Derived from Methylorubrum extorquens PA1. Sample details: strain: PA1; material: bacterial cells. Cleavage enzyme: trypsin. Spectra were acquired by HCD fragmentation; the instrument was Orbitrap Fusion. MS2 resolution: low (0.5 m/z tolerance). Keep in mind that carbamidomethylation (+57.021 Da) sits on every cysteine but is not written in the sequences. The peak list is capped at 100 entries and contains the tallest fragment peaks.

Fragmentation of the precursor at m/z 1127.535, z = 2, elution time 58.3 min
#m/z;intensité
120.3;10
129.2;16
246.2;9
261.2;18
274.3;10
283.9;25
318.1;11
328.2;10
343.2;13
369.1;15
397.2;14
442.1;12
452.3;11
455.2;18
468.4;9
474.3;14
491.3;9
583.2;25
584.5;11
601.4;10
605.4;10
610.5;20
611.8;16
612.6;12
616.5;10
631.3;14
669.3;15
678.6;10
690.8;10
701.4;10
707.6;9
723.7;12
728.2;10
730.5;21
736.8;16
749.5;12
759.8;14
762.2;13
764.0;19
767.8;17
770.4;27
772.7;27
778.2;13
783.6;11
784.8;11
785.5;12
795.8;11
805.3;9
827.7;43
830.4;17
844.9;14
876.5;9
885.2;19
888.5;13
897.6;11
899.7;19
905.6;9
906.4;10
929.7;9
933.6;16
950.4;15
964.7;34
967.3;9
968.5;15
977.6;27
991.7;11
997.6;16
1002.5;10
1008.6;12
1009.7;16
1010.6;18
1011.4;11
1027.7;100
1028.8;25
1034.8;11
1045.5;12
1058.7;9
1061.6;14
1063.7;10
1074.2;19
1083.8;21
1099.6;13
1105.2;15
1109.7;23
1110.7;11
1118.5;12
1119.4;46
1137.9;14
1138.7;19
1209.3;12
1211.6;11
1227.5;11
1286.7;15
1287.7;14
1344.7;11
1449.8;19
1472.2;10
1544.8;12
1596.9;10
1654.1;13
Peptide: EGDLADGFYMQPTVFKGHNK, high
Mods: none
Molecular formula: C101H148N26O31S
Calculated monoisotopic mass: 2253.0525 Da
Intensity explained: 30%
Cleavages seen: 10 of 19
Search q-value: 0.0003
Stretches of unproven order: E1-A5, P12-V14, F15-K16, G17-H18, N19-K20
Labelled peaks:
y2+: 261.2
b4-H2O+: 397.2
y4+: 455.2
b6+: 601.4
y6+: 730.5
b8+: 805.3
y14++: 827.7
y15++: 885.2
b9-H2O+: 950.4
b9+: 968.5
y9-NH3+: 1010.6
y9+: 1027.7
y9+ M+1: 1028.8
b10+: 1099.6
p-H2O++: 1118.5
p-NH3++: 1119.4
b11+: 1227.5
y11+: 1286.7
y11+ M+1: 1287.7
y12+: 1449.8
y13+: 1596.9